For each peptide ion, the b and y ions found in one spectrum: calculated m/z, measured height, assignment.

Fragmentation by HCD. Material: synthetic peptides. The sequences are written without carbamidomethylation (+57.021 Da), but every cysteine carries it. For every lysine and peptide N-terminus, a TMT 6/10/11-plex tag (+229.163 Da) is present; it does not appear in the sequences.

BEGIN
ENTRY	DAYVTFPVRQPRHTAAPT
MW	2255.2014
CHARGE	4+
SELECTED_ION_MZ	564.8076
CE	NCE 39
mz,INTENSITY,label
120.066,2,y1
217.118,100,y2
288.155,4,y3
345.197,16,b1
416.234,29,b2
553.977,8,b12^3+
559.978,1,y15^3+
579.298,42,b3
599.663,4,b13^3+
617.344,2,y11^2+
633.346,21,b14^3+
639.856,4,b9^2+
657.025,39,b15^3+
665.871,9,y12^2+
678.366,16,b4
680.704,16,b16^3+
703.885,3,b10^2+
739.405,4,y13^2+
752.411,1,b11^2+
779.414,11,b5
789.929,4,y14^2+
830.462,3,b12^2+
839.463,1,y15^2+
850.453,1,y8
926.482,3,b6
END

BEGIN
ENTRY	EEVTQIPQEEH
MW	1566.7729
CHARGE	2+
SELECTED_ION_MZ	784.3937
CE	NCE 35
mz,INTENSITY,label
156.077,66,y1
285.119,11,y2
414.162,13,y3
542.221,2,y4
587.324,16,b3
639.273,38,y5
688.371,23,b4
816.430,100,b5
929.514,56,b6
1283.668,2,b9
END

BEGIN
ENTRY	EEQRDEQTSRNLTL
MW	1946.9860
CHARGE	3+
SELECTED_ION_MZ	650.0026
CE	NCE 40
mz,INTENSITY,label
132.102,22,y1
233.150,43,y2
359.213,52,b1
386.711,24,b4^2+
444.225,68,b5^2+
488.255,100,b2
508.746,34,b6^2+
572.775,28,b7^2+
616.314,30,b3
623.299,28,b8^2+
666.815,37,b9^2+
703.410,16,y6
730.876,46,y12^2+
744.866,5,b10^2+
795.398,18,y13^2+
804.457,25,y7
887.442,22,b5
932.516,19,y8
1061.559,22,y9
1176.585,18,y10
END